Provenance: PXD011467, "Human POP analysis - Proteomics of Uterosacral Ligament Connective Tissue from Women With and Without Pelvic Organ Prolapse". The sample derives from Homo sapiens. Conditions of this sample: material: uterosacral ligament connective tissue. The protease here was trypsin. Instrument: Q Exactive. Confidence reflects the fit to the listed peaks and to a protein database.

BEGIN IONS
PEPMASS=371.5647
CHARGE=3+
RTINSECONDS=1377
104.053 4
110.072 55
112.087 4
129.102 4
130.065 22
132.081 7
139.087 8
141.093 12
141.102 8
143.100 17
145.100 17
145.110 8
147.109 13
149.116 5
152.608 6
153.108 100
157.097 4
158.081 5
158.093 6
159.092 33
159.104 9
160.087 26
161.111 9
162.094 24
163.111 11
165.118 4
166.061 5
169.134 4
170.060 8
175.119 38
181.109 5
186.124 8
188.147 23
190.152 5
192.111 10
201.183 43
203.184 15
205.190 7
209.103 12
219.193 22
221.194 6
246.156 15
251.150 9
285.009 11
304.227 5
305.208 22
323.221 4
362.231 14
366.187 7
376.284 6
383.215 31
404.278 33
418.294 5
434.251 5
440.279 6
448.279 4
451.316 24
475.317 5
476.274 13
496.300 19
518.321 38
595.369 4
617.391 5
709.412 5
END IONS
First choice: (+304.21)-VNVIHAR (prob. 99%)
PTMs: an iTRAQ 8-plex tag on the N-terminus
Elemental formula: C42[13C]7H85N16[15N]O12
Theoretical neutral mass: 1111.6769 Da
Mass error: -4.1 ppm
Share of listed intensity explained: 30%
Backbone bonds with an ion: 6 of 6
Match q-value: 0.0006
Species: Homo sapiens
Observed mass: 1111.672 Da
Residues whose order the peaks leave open: none
Peak identities:
imm H	110.072
imm R-NH3	112.087
y1-NH3	158.093
y1	175.119
y3 2+	192.111
y2	246.156
y3-NH3	366.187
a1	376.284
y3	383.215
b1	404.278
y4	496.300
b2	518.321
y5	595.369
b3	617.391
y6	709.412